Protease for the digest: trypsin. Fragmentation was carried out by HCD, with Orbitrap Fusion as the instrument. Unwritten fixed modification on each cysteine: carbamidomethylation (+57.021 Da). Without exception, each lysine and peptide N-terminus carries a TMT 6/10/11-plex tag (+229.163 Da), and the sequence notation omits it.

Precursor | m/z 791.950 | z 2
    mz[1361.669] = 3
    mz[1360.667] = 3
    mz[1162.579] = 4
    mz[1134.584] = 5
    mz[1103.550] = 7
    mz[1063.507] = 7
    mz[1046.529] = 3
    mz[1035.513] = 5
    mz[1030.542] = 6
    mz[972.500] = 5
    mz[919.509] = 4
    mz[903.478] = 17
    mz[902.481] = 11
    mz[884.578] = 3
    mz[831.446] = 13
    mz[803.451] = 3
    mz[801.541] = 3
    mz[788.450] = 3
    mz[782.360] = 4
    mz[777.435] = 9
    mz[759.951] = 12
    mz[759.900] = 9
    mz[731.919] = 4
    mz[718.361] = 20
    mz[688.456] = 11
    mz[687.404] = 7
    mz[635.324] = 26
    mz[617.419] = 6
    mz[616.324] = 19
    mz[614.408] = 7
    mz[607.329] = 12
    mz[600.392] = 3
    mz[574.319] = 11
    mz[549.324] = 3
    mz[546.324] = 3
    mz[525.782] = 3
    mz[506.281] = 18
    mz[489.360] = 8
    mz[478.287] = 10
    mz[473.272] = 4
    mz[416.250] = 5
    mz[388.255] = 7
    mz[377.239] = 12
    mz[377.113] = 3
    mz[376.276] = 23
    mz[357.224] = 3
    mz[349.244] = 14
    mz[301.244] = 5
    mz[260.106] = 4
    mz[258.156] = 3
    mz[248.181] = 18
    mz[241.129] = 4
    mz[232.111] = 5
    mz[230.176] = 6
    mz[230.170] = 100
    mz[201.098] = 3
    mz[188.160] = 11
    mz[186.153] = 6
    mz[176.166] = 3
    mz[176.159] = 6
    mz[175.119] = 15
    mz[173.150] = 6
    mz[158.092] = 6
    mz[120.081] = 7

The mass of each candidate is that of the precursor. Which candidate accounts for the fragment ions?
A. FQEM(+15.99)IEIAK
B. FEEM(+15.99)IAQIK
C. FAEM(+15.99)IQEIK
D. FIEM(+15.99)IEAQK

Choice B, FEEM(+15.99)IAQIK.

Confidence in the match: high, 99%
Marked peaks: 120.081 imm(F); 230.170 tag ion; 349.244 a1; 376.276 y1; 377.239 b1; 478.287 a2; 489.360 y2; 506.281 b2; 600.392 y3-NH3; 607.329 a3; 617.419 y3; 635.324 b3; 688.456 y4; 718.361 b4-CH4SO; 759.951 precursor-CH4SO^2; 782.360 b4; 801.541 y5; 831.446 b5-CH4SO; 884.578 y6-CH4SO; 902.481 b6-CH4SO; 1030.542 b7-CH4SO